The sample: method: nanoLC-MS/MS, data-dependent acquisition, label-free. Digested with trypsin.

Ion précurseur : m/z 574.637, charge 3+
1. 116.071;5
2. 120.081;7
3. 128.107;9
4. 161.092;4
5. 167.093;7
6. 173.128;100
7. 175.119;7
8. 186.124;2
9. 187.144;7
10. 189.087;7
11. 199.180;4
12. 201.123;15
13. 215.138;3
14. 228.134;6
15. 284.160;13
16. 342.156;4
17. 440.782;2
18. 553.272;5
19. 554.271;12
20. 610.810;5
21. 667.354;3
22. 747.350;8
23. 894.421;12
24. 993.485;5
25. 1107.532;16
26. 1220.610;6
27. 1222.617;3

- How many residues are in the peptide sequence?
  14 residues.

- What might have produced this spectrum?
  SISTIINVFH(cam)QYSR
Reliability: probable

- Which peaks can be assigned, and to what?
  175.119 y1, 553.272 y4, 747.350 y5, 894.421 y6, 993.485 y7, 1107.532 y8, 554.271 y8 2+, 1220.610 y9, 610.810 y9 2+, 667.354 y10 2+, 201.123 b2, 173.128 a2, 161.092 internal-ST-CO, 187.144 internal-TI-CO, 189.087 internal-ST, 215.138 internal-TI, 228.134 internal-IN, 342.156 internal-FH(cam), 120.081 immonium F

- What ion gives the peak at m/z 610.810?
  The ion at m/z 610.810 is y9 2+, corresponding to the last 9 residues (INVFHQYSR), charge 2+.

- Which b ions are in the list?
  b2.

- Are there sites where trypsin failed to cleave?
  No.

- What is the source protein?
  Protein S100-A9 (S100a9, P50116), residues 12 to 25.